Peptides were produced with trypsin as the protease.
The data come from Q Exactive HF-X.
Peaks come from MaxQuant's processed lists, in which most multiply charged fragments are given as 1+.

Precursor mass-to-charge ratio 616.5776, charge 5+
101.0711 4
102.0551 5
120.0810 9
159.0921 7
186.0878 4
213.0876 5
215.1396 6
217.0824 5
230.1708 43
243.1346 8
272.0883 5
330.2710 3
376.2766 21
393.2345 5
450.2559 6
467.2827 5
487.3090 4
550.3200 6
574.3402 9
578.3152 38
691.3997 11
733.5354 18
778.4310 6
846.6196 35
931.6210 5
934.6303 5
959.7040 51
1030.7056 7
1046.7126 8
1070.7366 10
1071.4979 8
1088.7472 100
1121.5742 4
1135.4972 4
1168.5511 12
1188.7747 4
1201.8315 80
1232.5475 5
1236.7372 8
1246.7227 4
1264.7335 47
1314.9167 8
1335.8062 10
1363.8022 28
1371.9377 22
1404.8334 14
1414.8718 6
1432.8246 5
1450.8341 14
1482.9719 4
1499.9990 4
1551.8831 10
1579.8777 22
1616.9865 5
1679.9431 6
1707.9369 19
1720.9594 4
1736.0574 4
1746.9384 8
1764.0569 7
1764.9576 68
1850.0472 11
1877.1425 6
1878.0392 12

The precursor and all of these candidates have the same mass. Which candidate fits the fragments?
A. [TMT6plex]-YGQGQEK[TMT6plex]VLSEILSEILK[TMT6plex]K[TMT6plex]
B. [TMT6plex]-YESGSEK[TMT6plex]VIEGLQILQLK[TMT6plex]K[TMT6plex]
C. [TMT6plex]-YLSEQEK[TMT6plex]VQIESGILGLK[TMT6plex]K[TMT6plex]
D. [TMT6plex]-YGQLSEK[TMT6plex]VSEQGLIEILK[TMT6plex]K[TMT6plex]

Final answer: D, [TMT6plex]-YGQLSEK[TMT6plex]VSEQGLIEILK[TMT6plex]K[TMT6plex]. Matched b and y fragment ions: 8 for A, 4 for B, 4 for C and 21 for D.

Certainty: near certain, 99%
Matched peaks: 101.0711 -> immonium Q, 102.0551 -> immonium E, 186.0878 -> int. GQ, 215.1396 -> int. IE-CO, 217.0824 -> int. SE, 230.1708 -> whole tag, 243.1346 -> int. IE, 376.2766 -> y1, 393.2345 -> b1, 450.2559 -> b2, 487.3090 -> int. EK[TMT6plex], 550.3200 -> a3, 574.3402 -> int. SEK[TMT6plex], 578.3152 -> b3, 691.3997 -> b4, 733.5354 -> y2, 778.4310 -> b5, 846.6196 -> y3, 959.7040 -> y4, 1070.7366 -> y5-H2O, 1088.7472 -> y5, 1201.8315 -> y6, 1236.7372 -> a7, 1246.7227 -> b7-H2O, 1264.7335 -> b7, 1314.9167 -> y7, 1335.8062 -> a8, 1363.8022 -> b8, 1371.9377 -> y8, 1432.8246 -> b9-H2O, 1450.8341 -> b9, 1482.9719 -> y9-NH3, 1499.9990 -> y9, 1551.8831 -> a10, 1579.8777 -> b10, 1679.9431 -> a11, 1707.9369 -> b11, 1746.9384 -> b12-H2O, 1764.9576 -> b12, 1850.0472 -> a13, 1878.0392 -> b13